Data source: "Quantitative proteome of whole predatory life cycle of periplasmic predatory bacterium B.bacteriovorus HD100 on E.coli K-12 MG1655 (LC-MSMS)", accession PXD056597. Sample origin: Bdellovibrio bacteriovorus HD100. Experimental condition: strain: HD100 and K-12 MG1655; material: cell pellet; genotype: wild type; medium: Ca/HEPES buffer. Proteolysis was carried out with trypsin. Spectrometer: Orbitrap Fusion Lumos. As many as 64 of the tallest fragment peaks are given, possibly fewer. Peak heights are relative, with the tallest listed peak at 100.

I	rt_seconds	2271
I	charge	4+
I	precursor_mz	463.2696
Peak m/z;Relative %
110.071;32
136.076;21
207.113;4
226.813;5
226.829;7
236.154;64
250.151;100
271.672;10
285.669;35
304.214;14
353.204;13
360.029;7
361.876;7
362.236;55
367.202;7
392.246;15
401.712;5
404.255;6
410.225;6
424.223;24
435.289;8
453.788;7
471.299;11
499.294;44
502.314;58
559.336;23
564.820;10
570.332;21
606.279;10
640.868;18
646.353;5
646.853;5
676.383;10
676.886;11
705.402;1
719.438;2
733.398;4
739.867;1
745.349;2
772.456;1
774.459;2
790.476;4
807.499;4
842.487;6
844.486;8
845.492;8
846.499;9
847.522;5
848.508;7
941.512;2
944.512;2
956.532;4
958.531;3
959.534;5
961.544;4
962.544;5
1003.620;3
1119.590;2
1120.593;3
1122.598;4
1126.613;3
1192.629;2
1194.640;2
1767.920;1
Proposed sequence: (tmtpro)-GHAYNPVAEK(tmtpro)R
Confidence: 0.99
PTMs: a TMTpro tag on the N-terminus and a TMTpro tag on K10
Calculated monoisotopic mass: 1849.0456 Da
Intensity explained: 65%
From protein: Dienelactone hydrolase family protein (Bd0982, Q6MP81)
Location: 235-245
Protein's organism: Bdellovibrio bacteriovorus
Stretches of unproven order: A8-E9, K10-R11
Ion assignments:
250.151 b(2)++
502.314 y(6)++
362.236 b(1)+
499.294 b(2)+
285.669 b(3)++
110.071 immonium H
424.223 b(5)++
559.336 y(7)++
570.332 b(3)+
136.076 immonium Y
640.868 y(8)++
304.214 y(2)++
471.299 a(2)+
676.886 y(9)++ 13C
676.383 y(9)++
453.788 y(5)++
367.202 b(4)++
404.255 y(4)++
790.476 y(4)-NH3+
733.398 b(4)+
807.499 y(4)+
1003.620 y(6)+
719.438 y(3)-NH3+
705.402 a(4)+